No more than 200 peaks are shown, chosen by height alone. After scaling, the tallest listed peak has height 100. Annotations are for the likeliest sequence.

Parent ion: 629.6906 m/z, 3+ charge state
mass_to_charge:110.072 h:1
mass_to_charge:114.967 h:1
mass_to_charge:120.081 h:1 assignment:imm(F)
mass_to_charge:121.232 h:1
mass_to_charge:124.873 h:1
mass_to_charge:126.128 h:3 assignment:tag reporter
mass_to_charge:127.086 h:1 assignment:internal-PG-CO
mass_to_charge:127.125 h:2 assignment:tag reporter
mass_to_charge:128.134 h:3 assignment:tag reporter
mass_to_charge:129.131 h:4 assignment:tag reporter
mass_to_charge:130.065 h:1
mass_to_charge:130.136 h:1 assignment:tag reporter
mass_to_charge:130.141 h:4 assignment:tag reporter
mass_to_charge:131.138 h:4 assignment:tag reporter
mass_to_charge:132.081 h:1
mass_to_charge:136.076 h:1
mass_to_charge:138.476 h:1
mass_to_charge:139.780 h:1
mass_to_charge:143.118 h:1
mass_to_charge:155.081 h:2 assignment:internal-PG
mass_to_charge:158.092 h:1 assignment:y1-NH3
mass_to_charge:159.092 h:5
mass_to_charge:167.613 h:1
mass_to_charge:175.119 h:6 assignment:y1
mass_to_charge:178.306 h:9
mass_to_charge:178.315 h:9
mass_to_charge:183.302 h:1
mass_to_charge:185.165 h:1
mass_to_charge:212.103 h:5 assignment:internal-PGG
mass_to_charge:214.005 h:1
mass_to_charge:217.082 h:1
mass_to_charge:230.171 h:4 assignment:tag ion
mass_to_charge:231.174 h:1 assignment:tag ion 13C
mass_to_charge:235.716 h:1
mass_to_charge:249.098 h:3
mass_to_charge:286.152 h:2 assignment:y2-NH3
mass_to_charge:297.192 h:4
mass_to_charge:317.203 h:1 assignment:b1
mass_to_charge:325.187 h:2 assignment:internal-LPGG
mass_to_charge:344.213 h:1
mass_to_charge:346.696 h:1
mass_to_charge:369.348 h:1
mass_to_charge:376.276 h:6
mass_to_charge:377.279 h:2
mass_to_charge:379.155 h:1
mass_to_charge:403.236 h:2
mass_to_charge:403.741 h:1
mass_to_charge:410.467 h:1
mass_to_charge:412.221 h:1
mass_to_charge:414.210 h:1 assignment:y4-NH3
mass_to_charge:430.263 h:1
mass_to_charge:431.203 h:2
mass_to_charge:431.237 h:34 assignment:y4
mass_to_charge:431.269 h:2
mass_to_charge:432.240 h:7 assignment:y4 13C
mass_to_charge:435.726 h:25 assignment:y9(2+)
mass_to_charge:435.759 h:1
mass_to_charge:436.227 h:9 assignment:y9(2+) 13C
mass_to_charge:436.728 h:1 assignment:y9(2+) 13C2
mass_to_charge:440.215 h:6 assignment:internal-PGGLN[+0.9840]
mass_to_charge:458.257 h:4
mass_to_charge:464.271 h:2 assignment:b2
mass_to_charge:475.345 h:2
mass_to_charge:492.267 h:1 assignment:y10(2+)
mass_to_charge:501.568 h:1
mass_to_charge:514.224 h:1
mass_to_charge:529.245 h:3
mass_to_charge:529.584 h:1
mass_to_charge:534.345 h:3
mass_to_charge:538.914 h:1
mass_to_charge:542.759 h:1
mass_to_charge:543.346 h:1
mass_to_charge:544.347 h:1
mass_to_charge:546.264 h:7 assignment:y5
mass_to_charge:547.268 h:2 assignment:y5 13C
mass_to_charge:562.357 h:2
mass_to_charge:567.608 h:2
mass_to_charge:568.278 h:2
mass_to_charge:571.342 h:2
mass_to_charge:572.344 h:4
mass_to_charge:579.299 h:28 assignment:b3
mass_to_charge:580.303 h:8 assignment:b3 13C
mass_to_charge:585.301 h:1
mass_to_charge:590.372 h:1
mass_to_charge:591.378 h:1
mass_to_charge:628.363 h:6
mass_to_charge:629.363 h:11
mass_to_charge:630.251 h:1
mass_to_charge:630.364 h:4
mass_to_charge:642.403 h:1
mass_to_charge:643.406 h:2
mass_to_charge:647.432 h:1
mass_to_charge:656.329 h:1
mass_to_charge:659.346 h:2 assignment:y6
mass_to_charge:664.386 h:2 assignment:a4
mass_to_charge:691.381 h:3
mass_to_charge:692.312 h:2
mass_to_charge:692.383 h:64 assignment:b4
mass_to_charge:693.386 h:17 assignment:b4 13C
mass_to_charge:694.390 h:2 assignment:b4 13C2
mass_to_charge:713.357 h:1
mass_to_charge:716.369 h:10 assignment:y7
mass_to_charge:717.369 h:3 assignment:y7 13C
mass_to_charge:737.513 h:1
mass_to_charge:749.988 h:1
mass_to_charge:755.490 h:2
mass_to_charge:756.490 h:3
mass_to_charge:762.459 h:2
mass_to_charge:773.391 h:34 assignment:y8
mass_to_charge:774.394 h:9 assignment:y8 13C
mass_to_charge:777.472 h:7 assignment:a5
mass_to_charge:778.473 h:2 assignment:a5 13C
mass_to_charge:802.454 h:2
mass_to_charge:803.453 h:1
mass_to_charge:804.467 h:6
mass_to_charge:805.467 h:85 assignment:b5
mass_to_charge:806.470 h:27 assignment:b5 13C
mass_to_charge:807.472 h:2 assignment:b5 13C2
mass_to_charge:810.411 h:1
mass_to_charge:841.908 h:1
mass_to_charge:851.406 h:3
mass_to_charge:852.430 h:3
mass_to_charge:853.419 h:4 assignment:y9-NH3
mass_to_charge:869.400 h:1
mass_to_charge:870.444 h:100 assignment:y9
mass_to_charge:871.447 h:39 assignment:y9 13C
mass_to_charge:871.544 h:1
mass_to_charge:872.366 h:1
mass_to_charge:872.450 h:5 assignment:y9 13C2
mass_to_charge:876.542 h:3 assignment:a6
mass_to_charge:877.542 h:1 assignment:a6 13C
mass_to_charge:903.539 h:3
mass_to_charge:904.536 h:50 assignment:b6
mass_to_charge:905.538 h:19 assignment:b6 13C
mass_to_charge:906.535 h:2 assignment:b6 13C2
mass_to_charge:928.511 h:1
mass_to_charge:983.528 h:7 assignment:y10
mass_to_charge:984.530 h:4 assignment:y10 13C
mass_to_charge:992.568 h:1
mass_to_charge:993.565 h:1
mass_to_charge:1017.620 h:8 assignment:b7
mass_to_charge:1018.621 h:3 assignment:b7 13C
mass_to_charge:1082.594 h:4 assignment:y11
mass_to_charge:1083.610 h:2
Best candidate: [+229.1629]-SFDLIVLPGGLN[+0.9840]GAQR, confident, 99%
Modified residues: a TMT 6/10/11-plex tag on the N-terminus and deamidation on N12
Calculated monoisotopic mass: 1886.0465 Da
Intensity explained: 80%
Cleavages seen: 13 of 15
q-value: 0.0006

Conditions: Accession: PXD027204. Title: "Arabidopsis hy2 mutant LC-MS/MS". The analysed material came from Arabidopsis thaliana. Experimental condition: strain: Col-4; material: seedlings; genotype: wild type; medium: half-strength Murashige and Skoog, 1% sucrose, agar; fraction: 5. Enzymatic digestion was performed using trypsin. Spectra from Orbitrap Fusion Lumos, fragmentation method HCD.